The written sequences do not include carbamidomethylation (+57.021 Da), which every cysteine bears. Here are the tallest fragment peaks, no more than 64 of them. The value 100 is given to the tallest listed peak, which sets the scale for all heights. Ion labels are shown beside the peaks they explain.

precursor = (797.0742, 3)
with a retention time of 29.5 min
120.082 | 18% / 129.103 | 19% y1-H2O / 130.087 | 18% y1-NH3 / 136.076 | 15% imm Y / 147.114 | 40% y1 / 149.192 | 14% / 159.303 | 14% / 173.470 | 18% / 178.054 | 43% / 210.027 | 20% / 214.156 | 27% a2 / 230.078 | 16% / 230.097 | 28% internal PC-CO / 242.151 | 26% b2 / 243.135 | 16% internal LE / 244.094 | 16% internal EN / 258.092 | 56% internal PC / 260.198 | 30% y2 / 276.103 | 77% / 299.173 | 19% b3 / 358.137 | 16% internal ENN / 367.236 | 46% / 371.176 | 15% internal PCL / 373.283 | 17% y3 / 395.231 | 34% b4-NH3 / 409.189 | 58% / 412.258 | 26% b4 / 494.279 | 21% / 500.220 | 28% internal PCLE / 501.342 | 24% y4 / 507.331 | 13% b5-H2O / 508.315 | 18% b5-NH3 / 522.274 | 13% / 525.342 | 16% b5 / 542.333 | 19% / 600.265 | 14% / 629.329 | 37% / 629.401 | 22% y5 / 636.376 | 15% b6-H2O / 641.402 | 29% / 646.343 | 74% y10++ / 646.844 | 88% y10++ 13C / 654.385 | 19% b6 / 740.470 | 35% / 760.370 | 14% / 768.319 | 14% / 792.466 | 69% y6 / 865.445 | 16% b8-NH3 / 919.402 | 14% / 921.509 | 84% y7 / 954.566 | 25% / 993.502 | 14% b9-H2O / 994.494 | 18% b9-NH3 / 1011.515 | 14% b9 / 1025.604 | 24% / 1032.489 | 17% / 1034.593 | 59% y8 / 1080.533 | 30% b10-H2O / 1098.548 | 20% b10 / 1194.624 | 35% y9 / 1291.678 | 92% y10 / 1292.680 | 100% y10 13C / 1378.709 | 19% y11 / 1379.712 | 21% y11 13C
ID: QLGILENNESPCLEYQQIIK
Confidence: almost certain
Modifications: only the fixed ones | Molecular formula: C104H169N27O35S | Mass error: +0.5 ppm | Backbone bonds with an ion: 16 of 19 | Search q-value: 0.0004 | Protein: Methionine--tRNA ligase (metG, Q1PYG9) | Taxon: Kuenenia stuttgartiensis | Residues the ladder does not order: Q1-L2, N7-E9

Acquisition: Species sampled: Candidatus Kuenenia stuttgartensis. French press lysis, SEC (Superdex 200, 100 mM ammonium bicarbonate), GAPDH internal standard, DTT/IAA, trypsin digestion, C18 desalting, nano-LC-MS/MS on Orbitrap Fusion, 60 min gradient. Proteins were cut into peptides with trypsin. The fragmentation method was HCD, and the measurements were made on Orbitrap Fusion.